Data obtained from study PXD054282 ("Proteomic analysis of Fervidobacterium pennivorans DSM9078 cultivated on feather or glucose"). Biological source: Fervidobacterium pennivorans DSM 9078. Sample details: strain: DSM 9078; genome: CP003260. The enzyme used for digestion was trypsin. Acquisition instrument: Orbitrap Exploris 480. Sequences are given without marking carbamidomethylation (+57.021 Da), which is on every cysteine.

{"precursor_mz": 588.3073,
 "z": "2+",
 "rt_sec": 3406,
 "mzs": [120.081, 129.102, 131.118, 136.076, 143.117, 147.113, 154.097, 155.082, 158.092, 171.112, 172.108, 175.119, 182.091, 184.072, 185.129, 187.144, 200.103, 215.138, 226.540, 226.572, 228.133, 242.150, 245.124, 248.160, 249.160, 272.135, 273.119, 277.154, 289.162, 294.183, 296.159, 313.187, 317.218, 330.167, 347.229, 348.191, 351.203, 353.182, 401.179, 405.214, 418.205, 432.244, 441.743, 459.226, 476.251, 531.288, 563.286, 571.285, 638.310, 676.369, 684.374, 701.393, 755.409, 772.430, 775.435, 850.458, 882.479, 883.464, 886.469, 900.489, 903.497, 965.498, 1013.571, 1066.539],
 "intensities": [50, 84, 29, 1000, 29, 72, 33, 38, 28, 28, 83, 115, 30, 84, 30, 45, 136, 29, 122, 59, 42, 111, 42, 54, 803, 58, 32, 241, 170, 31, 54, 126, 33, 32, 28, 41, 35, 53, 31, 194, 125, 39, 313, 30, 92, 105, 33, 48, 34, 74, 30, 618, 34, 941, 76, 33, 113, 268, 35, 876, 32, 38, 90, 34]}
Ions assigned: y1-H2O = 129.102; y1 = 147.113; b3-H2O = 184.072; a4 = 245.124; b4 = 273.119; y3 = 317.218; b5 = 401.179; y4 = 432.244; y5 = 563.286; y6 = 676.369; y7 = 775.435; y8-NH3 = 886.469; y8 = 903.497
Best candidate: GSGAQVLMDAVK
How sure: 0.90
Mods: none; Elemental formula: C49H86N14O17S; Theoretical neutral mass: 1174.6016 Da; Precursor error: -1.3 ppm; Explained intensity: 8%; Backbone bonds with an ion: 7 of 11; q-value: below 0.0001; Species: Fervidobacterium pennivorans; Measured neutral mass: 1174.600 Da